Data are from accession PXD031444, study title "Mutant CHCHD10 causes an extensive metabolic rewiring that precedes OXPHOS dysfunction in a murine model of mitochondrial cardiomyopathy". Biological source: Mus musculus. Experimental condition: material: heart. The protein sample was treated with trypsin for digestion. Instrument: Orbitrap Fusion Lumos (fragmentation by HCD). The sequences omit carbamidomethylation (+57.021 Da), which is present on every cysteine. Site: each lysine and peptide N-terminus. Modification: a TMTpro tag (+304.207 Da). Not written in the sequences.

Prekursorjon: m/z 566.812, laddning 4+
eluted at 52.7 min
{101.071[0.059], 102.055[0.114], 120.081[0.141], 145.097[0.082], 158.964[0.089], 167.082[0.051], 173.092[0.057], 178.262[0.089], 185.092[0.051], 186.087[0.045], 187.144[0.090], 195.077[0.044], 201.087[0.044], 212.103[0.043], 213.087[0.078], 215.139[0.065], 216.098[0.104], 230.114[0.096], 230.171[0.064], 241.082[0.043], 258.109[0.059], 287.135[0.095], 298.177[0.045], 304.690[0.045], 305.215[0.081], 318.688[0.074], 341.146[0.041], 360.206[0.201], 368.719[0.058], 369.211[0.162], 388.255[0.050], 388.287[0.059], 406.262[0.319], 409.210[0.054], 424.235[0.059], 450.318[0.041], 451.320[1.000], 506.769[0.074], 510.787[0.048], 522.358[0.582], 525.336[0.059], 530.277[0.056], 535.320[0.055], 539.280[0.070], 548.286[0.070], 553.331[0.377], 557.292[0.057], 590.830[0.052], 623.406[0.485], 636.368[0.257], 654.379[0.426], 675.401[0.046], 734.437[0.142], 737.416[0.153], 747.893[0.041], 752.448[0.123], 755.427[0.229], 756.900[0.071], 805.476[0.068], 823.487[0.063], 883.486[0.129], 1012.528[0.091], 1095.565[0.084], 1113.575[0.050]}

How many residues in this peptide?
It contains 15 residues.

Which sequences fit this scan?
{"TFTTQETITNAETAK": "99%"}

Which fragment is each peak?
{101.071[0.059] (imm Q), 102.055[0.114] (imm E), 120.081[0.141] (imm F), 145.097[0.082] (TA-CO internal), 158.964[0.089] (none), 167.082[0.051] (none), 173.092[0.057] (TA internal), 178.262[0.089] (none), 185.092[0.051] (none), 186.087[0.045] (NA internal), 187.144[0.090] (TI-CO internal), 195.077[0.044] (none), 201.087[0.044] (AE internal), 212.103[0.043] (TQ-H2O internal), 213.087[0.078] (none), 215.139[0.065] (TI internal), 216.098[0.104] (TN internal), 230.114[0.096] (TQ internal), 230.171[0.064] (none), 241.082[0.043] (none), 258.109[0.059] (QE internal), 287.135[0.095] (TNA internal), 298.177[0.045] (none), 304.690[0.045] (none), 305.215[0.081] (tag ion), 318.688[0.074] (none), 341.146[0.041] (none), 360.206[0.201] (none), 368.719[0.058] (none), 369.211[0.162] (none), 388.255[0.050] (none), 388.287[0.059] (none), 406.262[0.319] (b1), 409.210[0.054] (none), 424.235[0.059] (none), 450.318[0.041] (none), 451.320[1.000] (y1), 506.769[0.074] (none), 510.787[0.048] (y7-H2O++), 522.358[0.582] (y2), 525.336[0.059] (a2), 530.277[0.056] (none), 535.320[0.055] (b2-H2O), 539.280[0.070] (none), 548.286[0.070] (none), 553.331[0.377] (b2), 557.292[0.057] (none), 590.830[0.052] (none), 623.406[0.485] (y3), 636.368[0.257] (b3-H2O), 654.379[0.426] (b3), 675.401[0.046] (none), 734.437[0.142] (y4-H2O), 737.416[0.153] (b4-H2O), 747.893[0.041] (none), 752.448[0.123] (y4), 755.427[0.229] (b4), 756.900[0.071] (none), 805.476[0.068] (y5-H2O), 823.487[0.063] (y5), 883.486[0.129] (b5), 1012.528[0.091] (b6), 1095.565[0.084] (b7-H2O), 1113.575[0.050] (b7)}

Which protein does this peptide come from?
Glucose-6-phosphate isomerase (Gpi, P06745), residues 212 to 226; number of other genes with the same peptide: 1.

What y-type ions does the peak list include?
y1, y2, y3, y4 and y5.

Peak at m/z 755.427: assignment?
The peak at m/z 755.427 is assigned to b4, which represents the first 4 residues (TFTT), charge 1+.